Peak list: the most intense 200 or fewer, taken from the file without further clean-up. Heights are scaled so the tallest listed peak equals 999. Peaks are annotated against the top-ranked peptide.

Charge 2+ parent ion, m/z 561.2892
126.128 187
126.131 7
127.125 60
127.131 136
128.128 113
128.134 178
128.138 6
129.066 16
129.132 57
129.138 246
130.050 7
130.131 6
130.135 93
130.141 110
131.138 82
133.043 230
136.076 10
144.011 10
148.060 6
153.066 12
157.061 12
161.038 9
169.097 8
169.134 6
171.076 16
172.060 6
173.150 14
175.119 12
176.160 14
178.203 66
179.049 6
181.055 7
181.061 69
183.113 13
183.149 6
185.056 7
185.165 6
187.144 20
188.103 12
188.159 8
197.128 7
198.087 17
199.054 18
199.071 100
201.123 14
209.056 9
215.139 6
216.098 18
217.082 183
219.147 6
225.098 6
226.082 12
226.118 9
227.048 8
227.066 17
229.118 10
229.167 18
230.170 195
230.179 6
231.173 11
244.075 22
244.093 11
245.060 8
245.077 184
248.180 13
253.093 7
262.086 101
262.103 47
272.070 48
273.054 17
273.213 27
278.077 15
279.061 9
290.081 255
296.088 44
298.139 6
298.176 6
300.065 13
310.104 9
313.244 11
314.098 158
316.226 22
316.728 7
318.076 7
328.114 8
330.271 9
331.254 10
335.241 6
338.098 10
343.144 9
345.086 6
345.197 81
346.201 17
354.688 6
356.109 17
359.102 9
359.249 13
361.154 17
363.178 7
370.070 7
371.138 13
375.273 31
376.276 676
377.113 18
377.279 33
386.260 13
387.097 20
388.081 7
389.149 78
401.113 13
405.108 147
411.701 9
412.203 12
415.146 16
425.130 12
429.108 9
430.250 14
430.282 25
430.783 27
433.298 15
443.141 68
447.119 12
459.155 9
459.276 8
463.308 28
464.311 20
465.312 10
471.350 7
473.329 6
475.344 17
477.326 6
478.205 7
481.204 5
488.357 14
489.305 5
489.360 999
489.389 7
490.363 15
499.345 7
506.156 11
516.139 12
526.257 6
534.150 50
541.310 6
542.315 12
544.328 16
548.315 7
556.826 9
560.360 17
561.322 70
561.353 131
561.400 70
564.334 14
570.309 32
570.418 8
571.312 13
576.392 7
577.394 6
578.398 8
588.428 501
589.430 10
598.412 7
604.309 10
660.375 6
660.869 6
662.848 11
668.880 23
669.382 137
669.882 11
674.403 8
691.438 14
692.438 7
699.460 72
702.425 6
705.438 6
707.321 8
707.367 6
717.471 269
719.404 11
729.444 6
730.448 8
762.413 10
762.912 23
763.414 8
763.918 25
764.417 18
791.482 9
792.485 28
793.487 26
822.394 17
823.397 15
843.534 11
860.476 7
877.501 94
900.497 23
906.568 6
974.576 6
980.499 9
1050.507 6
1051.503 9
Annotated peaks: [(376.28, "y1 +K(tmt)"), (489.36, "y2 +L"), (588.43, "y3 +V"), (717.47, "y4 +E"), (877.50, "y5 +C(cam)"), (245.08, "b2 +DE"), (405.11, "b3 +C(cam)"), (534.15, "b4 +E"), (359.25, "y1-17"), (471.35, "y2-18"), (570.42, "y3-18"), (699.46, "y4-18"), (860.48, "y5-17"), (430.25, "y5-18^2+"), (227.07, "b2-18"), (387.10, "b3-18"), (516.14, "b4-18"), (217.08, "a2"), (377.11, "a3"), (506.16, "a4"), (201.12, "internal EV-28"), (229.12, "internal EV"), (262.09, "internal EC(cam)-28"), (272.07, "internal EC(cam)-18"), (290.08, "internal EC(cam)"), (371.14, "internal C(cam)EV-18"), (389.15, "internal C(cam)EV"), (133.04, "C(cam) immonium"), (230.17, "whole tag"), (126.13, "tag reporter"), (126.13, "tag reporter"), (127.13, "tag reporter"), (127.13, "tag reporter"), (128.13, "tag reporter"), (128.13, "tag reporter"), (128.14, "tag reporter"), (129.13, "tag reporter"), (129.14, "tag reporter"), (130.13, "tag reporter"), (130.14, "tag reporter"), (130.14, "tag reporter"), (131.14, "tag reporter"), (231.17, "whole tag 13C"), (377.28, "y1 13C"), (490.36, "y2 13C"), (589.43, "y3 13C")]
Possible peptides:
1) DEC(cam)EVLK(tmt) (confidence 0.95)
Elemental formula: C44[13C]4H81N10[15N]O17S
Cleavages seen: 5 of 6
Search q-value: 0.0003
Source protein: AP-3 complex subunit delta-1 (Ap3d1, O54774)
Residues: 896-902
Protein's organism: Mus musculus
Neutral mass: 1120.564 Da
Stretches of unproven order: D1-E2

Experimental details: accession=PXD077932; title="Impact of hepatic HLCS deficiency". The sample is from Mus musculus. Recorded for this sample: run type: fraction series; material: liver; genotype: Hlcs floxed; time: 24 h fasted; tmt mix: eGFP-injected control and iCre-injected Hlcs liver knockout; fraction: 18. Proteins were subjected to digestion with trypsin. Recorded with HCD fragmentation (instrument: Orbitrap Fusion Lumos).